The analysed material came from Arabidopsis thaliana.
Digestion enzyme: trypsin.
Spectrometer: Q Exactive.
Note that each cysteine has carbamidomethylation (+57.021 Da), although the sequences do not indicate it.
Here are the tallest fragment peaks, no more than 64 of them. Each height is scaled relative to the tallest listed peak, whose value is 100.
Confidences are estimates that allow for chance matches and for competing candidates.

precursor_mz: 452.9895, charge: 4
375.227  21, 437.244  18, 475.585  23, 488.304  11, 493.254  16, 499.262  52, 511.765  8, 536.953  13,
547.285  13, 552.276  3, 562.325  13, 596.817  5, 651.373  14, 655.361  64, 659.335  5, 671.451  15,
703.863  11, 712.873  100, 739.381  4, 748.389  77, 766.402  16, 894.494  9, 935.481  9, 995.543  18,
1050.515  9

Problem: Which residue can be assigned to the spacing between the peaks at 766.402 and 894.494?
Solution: Gap of 128.092 observed, consistent with residue mass 128.095 for lysine (K).

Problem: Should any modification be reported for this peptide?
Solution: No, there is none to report.

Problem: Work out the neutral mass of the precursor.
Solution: The calculation (m/z − 1.00728) × 4 returns 1807.929 Da.

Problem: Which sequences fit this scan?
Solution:
#1 EALADGEKTKDYIVEK [near certain]

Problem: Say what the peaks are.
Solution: y(3) = 375.23; y(4) = 488.30; y(5) = 651.37; y(6) = 766.40; y(7) = 894.49; y(8) = 995.54; y(9) 2+ = 562.33; y(11) 2+ = 655.36; y(11) 3+ = 437.24; y(12) 2+ = 712.87; y(12) 3+ = 475.59; y(13) 2+ = 748.39; y(13) 3+ = 499.26; y(14) 3+ = 536.95; y(12)-H2O 2+ = 703.86; y(13)-H2O 2+ = 739.38